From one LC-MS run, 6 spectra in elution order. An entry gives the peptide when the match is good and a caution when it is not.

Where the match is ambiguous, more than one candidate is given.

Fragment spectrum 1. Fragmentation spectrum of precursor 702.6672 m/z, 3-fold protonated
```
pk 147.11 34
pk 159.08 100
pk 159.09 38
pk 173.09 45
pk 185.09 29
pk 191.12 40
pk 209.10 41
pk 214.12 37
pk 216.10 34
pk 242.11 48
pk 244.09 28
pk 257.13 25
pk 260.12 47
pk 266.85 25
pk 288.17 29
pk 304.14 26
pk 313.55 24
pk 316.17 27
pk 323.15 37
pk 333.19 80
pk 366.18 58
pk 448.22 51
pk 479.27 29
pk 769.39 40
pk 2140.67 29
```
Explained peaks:
m/z 147.11: y1 +K
m/z 333.19: y2 +W
m/z 448.22: y3 +D
m/z 769.39: y6 +AHI
m/z 159.08: b2 +SA
m/z 260.12: b3 +T
m/z 316.17: y2-NH3
m/z 216.10: y3-NH3++
m/z 242.11: b3-H2O
m/z 173.09: int. AT
m/z 209.10: int. AH
m/z 244.09: int. NE
m/z 257.13: int. ANA
m/z 323.15: int. NAH
m/z 366.18: int. HID
m/z 159.09: immonium W
Likeliest peptide: SATGTTNETAAFANAHIDWK
Probability: 90%
Backbone bonds with an ion: 6 of 19; Stretches of unproven order: S1-A2, G4-N14, A15-I17

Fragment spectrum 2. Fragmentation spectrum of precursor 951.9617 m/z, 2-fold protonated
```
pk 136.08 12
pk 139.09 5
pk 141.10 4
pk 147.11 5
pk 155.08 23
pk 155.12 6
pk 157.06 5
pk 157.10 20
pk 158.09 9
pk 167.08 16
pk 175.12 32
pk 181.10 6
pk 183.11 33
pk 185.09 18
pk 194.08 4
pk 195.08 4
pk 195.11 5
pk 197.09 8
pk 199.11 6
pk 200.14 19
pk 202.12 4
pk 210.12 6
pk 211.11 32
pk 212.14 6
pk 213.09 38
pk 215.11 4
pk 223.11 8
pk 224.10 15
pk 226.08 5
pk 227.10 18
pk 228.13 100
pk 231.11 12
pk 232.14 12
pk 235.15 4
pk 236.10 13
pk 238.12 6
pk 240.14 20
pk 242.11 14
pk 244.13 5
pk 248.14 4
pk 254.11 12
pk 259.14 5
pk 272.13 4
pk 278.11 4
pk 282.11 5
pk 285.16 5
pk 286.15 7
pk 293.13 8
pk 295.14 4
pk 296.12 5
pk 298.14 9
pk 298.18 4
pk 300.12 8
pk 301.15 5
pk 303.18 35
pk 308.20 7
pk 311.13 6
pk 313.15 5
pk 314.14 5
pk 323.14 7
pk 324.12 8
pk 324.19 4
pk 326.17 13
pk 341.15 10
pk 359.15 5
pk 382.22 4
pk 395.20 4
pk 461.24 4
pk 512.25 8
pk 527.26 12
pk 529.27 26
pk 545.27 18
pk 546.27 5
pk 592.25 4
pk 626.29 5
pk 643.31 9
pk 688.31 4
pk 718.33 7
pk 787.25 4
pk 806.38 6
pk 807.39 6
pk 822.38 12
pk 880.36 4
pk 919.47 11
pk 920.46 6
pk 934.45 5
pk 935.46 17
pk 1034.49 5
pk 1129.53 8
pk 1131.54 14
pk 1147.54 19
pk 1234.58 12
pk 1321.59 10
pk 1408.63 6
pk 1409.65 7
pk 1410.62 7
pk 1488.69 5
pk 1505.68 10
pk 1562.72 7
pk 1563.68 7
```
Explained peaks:
m/z 175.12: y1 +R
m/z 232.14: y2 +G
m/z 303.18: y3 +A
m/z 529.27: y5 +PE
m/z 643.31: y6 +N
m/z 806.38: y7 +Y
m/z 919.47: y8 +I
m/z 1034.49: y9 +D
m/z 1147.54: y10 +P(ox)
m/z 1234.58: y11 +S
m/z 1321.59: y12 +S
m/z 1408.63: y13 +S
m/z 1505.68: y14 +P
m/z 1562.72: y15 +G
m/z 228.13: b2 +LN
m/z 158.09: y1-NH3
m/z 215.11: y2-NH3
m/z 286.15: y3-NH3
m/z 512.25: y5-NH3
m/z 626.29: y6-NH3
m/z 1129.53: y10-H2O
m/z 210.12: b2-H2O
m/z 211.11: b2-NH3
m/z 324.19: b3-NH3
m/z 200.14: a2
m/z 224.10: int. GPS-H2O
m/z 242.11: int. GPS
m/z 254.11: int. PSS-H2O
m/z 272.13: int. PSS
m/z 285.16: int. NIG
m/z 298.14: int. PEA
m/z 323.14: int. NPE-H2O
m/z 341.15: int. NPE
m/z 359.15: int. PSSS
m/z 136.08: immonium Y
Likeliest peptide: LNIGPSSSP(ox)DIYNPEAGR
Probability: 70%
Could also be: something unlisted, 30%

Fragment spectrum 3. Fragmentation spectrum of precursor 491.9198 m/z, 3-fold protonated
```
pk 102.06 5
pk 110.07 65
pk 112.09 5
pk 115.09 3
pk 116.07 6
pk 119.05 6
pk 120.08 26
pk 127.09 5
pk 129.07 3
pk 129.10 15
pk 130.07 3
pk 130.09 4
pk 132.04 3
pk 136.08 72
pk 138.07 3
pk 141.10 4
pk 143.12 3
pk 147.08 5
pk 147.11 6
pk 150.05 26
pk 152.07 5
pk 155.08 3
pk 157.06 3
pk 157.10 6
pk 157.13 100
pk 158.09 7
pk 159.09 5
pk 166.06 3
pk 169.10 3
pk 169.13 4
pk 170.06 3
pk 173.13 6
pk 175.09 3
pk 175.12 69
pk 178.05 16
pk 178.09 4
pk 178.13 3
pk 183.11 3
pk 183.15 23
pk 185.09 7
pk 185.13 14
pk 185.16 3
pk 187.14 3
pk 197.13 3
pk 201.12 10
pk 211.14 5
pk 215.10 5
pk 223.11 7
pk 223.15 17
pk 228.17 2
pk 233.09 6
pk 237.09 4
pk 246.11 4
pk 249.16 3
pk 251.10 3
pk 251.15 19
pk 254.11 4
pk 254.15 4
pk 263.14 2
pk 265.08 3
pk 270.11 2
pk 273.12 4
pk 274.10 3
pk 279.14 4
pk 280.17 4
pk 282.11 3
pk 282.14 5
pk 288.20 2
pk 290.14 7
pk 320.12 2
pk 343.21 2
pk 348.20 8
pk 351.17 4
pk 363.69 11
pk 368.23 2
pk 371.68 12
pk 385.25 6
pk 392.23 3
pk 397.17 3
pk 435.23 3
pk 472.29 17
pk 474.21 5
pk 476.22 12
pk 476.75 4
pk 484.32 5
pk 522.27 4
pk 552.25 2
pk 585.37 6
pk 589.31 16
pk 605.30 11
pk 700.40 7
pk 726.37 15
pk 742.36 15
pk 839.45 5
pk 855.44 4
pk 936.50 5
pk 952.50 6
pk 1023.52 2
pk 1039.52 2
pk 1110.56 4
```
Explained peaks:
m/z 175.12: y1 +R
m/z 290.14: y2 +D
m/z 476.22: y3 +W
m/z 589.31: y4 +I
m/z 726.37: y5 +H
m/z 363.69: y5++
m/z 839.45: y6 +I
m/z 952.50: y7 +P(ox)
m/z 476.75: y7++
m/z 1039.52: y8 +S
m/z 185.13: b2 +AL
m/z 158.09: y1-NH3
m/z 273.12: y2-NH3
m/z 157.13: a2
m/z 223.11: int. YS-CO
m/z 223.15: int. IH-CO
m/z 233.09: int. YS-H2O
m/z 251.10: int. YS
m/z 251.15: int. IH
m/z 552.25: int. HIWD
m/z 110.07: immonium H
m/z 112.09: immonium R-NH3
m/z 136.08: immonium Y
m/z 159.09: immonium W
Likeliest peptide: ALYSSP(ox)IHIWDR
Probability: 50%
Could also be: ALYSSPIH(ox)IWDR, 20%; something unlisted, 30%
Same sequence; the site is what is uncertain.

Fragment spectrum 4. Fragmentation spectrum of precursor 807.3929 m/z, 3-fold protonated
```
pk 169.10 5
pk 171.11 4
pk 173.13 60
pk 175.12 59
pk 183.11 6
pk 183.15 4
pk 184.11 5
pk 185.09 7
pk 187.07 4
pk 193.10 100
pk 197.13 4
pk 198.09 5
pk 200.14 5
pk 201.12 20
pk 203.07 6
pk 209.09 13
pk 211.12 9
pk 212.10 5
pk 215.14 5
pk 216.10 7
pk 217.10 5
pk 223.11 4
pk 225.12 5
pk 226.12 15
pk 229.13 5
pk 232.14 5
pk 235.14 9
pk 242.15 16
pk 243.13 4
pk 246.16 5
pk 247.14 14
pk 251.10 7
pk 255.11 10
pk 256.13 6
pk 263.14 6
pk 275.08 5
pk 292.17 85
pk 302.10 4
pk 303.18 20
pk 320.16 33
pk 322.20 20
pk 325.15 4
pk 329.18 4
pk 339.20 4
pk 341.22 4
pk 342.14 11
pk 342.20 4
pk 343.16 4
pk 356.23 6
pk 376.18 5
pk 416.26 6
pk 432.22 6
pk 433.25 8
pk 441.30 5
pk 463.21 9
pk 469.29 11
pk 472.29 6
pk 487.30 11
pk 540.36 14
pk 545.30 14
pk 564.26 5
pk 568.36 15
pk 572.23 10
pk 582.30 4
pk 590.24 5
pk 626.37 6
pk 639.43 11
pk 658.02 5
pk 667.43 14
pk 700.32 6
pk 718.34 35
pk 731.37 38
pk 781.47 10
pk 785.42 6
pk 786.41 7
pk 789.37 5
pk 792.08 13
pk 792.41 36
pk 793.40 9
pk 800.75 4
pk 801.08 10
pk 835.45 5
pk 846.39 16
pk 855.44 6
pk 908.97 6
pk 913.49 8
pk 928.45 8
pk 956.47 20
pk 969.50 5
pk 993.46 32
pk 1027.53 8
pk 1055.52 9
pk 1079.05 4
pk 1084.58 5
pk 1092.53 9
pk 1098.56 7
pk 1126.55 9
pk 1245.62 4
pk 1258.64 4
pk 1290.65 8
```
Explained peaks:
m/z 175.12: y1 +R
m/z 232.14: y2 +G
m/z 303.18: y3 +A
m/z 432.22: y4 +E
m/z 545.30: y5 +L
m/z 731.37: y7 +GE
m/z 846.39: y8 +D
m/z 993.46: y9 +F
m/z 1092.53: y10 +V
m/z 469.29: b4
m/z 568.36: b5 +V
m/z 667.43: b6 +V
m/z 781.47: b7 +N
m/z 211.12: b2-NH3
m/z 441.30: a4
m/z 540.36: a5
m/z 639.43: a6
m/z 302.10: int. DGE
Likeliest peptide: ARLQVVNC(cam)N(deam)GNTVFDGELEAGR
Probability: 35%
Could also be: ARLQVVNC(cam)NGN(deam)TVFDGELEAGR, 5%; something unlisted, 60%
Same sequence; the site is what is uncertain.

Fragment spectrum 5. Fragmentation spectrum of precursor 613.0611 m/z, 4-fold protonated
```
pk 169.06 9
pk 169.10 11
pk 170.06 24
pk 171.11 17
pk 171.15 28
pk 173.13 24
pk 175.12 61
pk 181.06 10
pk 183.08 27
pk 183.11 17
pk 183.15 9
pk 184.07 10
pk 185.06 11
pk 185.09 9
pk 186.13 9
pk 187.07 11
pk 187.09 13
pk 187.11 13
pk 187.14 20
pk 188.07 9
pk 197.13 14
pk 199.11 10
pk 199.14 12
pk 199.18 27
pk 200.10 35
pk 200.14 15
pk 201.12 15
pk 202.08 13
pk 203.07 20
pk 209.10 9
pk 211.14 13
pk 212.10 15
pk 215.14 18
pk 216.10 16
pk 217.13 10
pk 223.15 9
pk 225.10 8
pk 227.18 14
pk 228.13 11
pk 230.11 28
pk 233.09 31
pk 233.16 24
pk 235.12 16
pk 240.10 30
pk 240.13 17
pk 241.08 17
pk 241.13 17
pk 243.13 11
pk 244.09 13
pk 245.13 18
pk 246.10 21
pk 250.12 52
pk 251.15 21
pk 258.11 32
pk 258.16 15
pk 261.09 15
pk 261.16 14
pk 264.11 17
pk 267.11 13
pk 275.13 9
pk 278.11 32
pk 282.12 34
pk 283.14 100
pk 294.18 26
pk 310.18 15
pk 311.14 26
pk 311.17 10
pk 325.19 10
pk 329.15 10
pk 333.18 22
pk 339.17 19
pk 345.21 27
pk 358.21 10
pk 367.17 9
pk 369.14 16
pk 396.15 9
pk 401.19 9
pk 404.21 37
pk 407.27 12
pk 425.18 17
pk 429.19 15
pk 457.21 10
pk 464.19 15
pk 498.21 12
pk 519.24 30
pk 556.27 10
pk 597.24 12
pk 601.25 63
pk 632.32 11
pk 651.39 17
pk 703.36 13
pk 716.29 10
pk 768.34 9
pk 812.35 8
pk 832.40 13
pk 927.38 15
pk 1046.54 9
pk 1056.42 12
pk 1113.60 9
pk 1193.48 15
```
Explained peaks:
m/z 333.18: y3 +GEK
m/z 404.21: y4 +A
m/z 519.24: y5 +D
m/z 632.32: y6 +I
m/z 703.36: y7 +A
m/z 832.40: y8 +E
m/z 1046.54: y10 +TI
m/z 200.10: b2 +AQ
m/z 329.15: b3 +E
m/z 457.21: b4 +Q
m/z 556.27: b5 +V
m/z 183.08: b2-NH3
m/z 311.14: b3-H2O
Likeliest peptide: AQEQVVAGTMHHLTIEAIDAGEK as its M+1 isotope
Probability: 90%
Backbone bonds with an ion: 11 of 22; Stretches of unproven order: A1-Q2, V6-L13, T14-I15, G21-K23

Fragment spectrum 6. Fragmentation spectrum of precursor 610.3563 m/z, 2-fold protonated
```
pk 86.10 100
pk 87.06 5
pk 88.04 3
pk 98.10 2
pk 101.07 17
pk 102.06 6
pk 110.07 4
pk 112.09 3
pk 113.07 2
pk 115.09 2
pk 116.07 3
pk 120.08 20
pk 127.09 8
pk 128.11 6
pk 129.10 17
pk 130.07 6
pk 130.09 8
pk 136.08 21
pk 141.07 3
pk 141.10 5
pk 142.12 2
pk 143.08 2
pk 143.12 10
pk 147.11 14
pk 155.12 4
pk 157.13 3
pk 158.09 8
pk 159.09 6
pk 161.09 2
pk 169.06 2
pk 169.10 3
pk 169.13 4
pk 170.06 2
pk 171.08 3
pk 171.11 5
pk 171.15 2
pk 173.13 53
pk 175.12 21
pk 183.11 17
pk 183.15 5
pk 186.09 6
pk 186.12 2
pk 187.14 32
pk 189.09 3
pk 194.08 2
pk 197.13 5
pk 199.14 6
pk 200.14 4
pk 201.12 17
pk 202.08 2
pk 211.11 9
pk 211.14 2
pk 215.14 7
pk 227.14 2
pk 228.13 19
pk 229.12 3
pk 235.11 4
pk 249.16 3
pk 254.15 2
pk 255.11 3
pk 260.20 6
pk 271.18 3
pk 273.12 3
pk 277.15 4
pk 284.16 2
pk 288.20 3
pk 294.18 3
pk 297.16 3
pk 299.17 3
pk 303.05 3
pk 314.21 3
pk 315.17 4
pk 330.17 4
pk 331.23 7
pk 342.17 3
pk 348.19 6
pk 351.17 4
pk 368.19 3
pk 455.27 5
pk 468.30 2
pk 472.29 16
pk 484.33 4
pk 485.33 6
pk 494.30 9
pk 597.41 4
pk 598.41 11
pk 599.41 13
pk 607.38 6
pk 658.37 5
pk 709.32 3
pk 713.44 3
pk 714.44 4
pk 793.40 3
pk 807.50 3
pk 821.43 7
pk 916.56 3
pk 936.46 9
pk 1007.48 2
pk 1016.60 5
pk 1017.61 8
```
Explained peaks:
m/z 147.11: y1 +K
m/z 260.20: y2 +L
m/z 331.23: y3 +A
m/z 494.30: y4 +Y
m/z 607.38: y5 +I
m/z 807.50: y7 +SI
m/z 228.13: b2 +LN
m/z 299.17: b3 +A
m/z 129.10: y1-H2O
m/z 130.09: y1-NH3
m/z 314.21: y3-NH3
m/z 211.11: b2-NH3
m/z 200.14: a2
m/z 271.18: a3
m/z 255.11: int. ANS-H2O
m/z 273.12: int. ANS
m/z 297.16: int. NSI-H2O
m/z 315.17: int. NSI
m/z 348.19: int. IYA
m/z 86.10: immonium L/I
m/z 87.06: immonium N
m/z 136.08: immonium Y
Likeliest peptide: LNANSIIYALK
Probability: 50%
Could also be: LNANSILYALK, 50%
Leucine and isoleucine cannot be told apart here.

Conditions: Enzyme used for proteolysis: trypsin. Tandem mass spectra were obtained by HCD.